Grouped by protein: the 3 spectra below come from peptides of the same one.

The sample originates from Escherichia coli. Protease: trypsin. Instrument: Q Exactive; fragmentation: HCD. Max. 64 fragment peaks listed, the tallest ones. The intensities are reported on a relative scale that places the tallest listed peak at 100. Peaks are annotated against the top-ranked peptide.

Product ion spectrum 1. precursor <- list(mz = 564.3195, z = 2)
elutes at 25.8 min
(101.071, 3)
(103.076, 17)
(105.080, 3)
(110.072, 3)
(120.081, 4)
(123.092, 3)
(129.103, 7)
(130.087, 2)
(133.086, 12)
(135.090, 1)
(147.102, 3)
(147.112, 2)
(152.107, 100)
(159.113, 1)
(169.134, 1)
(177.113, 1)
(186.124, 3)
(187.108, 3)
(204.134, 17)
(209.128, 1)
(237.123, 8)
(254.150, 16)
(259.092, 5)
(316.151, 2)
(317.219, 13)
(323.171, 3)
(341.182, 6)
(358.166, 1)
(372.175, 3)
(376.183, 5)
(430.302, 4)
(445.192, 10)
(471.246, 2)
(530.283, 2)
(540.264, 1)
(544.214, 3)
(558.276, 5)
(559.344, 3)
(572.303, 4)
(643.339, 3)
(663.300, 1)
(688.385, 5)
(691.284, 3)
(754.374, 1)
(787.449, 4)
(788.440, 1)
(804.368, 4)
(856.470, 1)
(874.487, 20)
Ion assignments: y1 (147.112); y2 (204.134); y3 (317.219); y4 (430.302); y5 (559.344); y6 (688.385); y7 (787.449); y8 (874.487); b2 (254.150); b3 (341.182); y1-H2O (129.103); y1-NH3 (130.087); y2-H2O (186.124); y2-NH3 (187.108); y8-H2O (856.470); b2-NH3 (237.123); b3-H2O (323.171); internal-SVE (316.151); internal-EEI (372.175); internal-SVEE (445.192); internal-VEEI (471.246)
Peptide matches:
1. GK(cr)SVEEILGK	0.99

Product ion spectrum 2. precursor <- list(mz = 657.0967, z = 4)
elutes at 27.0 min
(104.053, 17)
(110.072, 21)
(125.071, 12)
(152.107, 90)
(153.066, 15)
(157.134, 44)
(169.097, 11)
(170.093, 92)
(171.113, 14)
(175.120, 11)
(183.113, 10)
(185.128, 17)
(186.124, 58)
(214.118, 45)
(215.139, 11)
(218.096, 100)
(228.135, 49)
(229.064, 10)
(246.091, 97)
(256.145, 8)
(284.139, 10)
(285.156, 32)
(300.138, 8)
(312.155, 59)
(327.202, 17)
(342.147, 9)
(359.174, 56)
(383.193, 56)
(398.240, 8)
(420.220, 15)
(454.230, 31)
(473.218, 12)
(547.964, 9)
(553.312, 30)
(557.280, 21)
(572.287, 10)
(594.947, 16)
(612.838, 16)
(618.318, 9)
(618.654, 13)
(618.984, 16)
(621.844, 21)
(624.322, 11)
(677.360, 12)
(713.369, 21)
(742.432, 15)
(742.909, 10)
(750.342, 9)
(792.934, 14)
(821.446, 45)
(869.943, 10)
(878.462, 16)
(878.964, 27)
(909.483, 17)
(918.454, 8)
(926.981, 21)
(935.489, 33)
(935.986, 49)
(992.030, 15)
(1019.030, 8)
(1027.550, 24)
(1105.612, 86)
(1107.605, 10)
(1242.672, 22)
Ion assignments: y1 (175.120); y4 (420.220); y5 (557.280); y7 (713.369); y8 (909.483); y10 (1105.612); y10 2+ (553.312); y11 (1242.672); y11 2+ (621.844); y14 2+ (792.934); y15 2+ (821.446); y15 3+ (547.964); y16 2+ (878.462); y17 2+ (935.489); y18 2+ (992.030); y19 2+ (1027.550); b2 (246.091); b3 (359.174); b4 (473.218); b5 (572.287); y11-H2O 2+ (612.838); y12-NH3 2+ (677.360); y17-NH3 2+ (926.981); y19-NH3 2+ (1019.030); b2-NH3 (229.064); b3-NH3 (342.147); a2 (218.096); internal-AL-CO (157.134); internal-VA (171.113); internal-AL (185.128); internal-NV-CO (186.124); internal-NV (214.118); internal-TL (215.139); internal-IN (228.135); internal-NVA (285.156); internal-INV (327.202); internal-INVA (398.240); imm M (104.053); imm H (110.072); y16 2+ 13C (878.964); y17 2+ 13C (935.986)
Peptide matches:
1. NMINVALNNGTLQHPVK(cr)GVHTGSR	0.99

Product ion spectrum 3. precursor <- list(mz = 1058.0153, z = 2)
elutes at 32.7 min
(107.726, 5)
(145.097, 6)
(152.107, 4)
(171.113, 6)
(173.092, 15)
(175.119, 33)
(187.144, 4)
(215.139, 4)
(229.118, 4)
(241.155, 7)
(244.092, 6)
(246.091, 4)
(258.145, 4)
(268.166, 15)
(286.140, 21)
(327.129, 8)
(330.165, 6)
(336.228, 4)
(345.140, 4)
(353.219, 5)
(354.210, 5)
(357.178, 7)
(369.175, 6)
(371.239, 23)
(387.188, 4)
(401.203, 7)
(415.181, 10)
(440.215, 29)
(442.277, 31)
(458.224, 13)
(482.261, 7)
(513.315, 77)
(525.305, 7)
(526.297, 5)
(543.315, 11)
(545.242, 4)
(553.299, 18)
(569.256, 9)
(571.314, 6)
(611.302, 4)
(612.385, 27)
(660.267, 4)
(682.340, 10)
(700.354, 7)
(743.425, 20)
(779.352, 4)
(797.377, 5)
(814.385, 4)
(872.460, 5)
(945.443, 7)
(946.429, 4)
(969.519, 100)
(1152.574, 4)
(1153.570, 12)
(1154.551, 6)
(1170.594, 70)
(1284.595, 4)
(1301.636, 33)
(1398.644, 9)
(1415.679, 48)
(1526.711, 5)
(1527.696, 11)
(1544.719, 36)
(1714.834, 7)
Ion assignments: y1 (175.119); y2 (371.239); y3 (442.277); y4 (513.315); y5 (612.385); y6 (743.425); y7 (872.460); y8 (969.519); y10 (1170.594); y11 (1301.636); y12 (1415.679); y13 (1544.719); y15 (1714.834); b2 (173.092); b4 (401.203); b5 (458.224); b6 (571.314); b7 (700.354); b9 (945.443); y2-NH3 (354.210); y10-H2O (1152.574); y10-NH3 (1153.570); y11-NH3 (1284.595); y12-NH3 (1398.644); y13-H2O (1526.711); y13-NH3 (1527.696); b3-H2O (268.166); b5-H2O (440.215); b6-H2O (553.299); b7-H2O (682.340); b8-NH3 (797.377); a2 (145.097); a6 (543.315); internal-GL (171.113); internal-TI-CO (187.144); internal-TI (215.139); internal-ID (229.118); internal-EN (244.092); internal-NM (246.091); internal-IDG (286.140); internal-TID (330.165); internal-LEN (357.178); internal-TIDG (387.188); internal-DGLE (415.181)
Peptide matches:
1. ATIDGLENMNSPEMVAAK(cr)R	0.99

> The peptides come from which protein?
Small ribosomal subunit protein uS5 (rpsE, P0A7W3).

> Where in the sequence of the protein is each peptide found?
NMINVALNNGTLQHPVKGVHTGSR (70-93), ATIDGLENMNSPEMVAAKR (139-157), GKSVEEILGK (158-167).

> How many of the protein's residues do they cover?
Coverage 32% (53/167 residues).